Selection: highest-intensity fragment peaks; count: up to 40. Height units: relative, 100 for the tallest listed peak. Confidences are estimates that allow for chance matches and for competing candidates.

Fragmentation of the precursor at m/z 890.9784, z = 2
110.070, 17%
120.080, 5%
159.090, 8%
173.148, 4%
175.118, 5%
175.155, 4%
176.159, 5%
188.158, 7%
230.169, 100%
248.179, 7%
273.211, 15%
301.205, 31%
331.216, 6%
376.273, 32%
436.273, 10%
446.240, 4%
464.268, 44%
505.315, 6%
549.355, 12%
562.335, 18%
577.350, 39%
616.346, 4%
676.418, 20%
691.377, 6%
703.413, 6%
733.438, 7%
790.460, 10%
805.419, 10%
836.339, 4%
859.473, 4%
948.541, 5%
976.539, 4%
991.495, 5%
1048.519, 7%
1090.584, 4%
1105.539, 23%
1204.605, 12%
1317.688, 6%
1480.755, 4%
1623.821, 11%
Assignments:
y1+ +K[TMT6plex] 376.273
y2+ +E 505.315
y3+ +G 562.335
y4+ +E 691.377
y5+ +N 805.419
y6+ +W 991.495
y7+ +G 1048.519
y8+ +G 1105.539
y9+ +V 1204.605
y10+ +L 1317.688
y11+ +Y 1480.755
b1+ +[TMT6plex]-A 301.205
b2+ +Y 464.268
b3+ +L 577.350
b4+ +V 676.418
b5+ +G 733.438
b6+ +G 790.460
b7+ +W 976.539
b8+ +N 1090.584
a1+ 273.211
a2+ 436.273
a3+ 549.355
a7+ 948.541
imm W 159.090
tag ion 230.169
Proposed peptides:
1. [TMT6plex]-AYLVGGWNEGEK[TMT6plex]: secure
Chemical formula: C76[13C]8H127N17[15N]2O23
Precursor error: -7.8 ppm
Cleavages seen: 11 of 11
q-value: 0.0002
Neutral mass: 1779.942 Da
Residues whose order the peaks leave open: none

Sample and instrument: They suggest casein labelled with tandem mass tags (TMT) and measured in four runs, possibly as a method or standard test. The peptides come from proteins digested with trypsin. Fragmentation was carried out by HCD.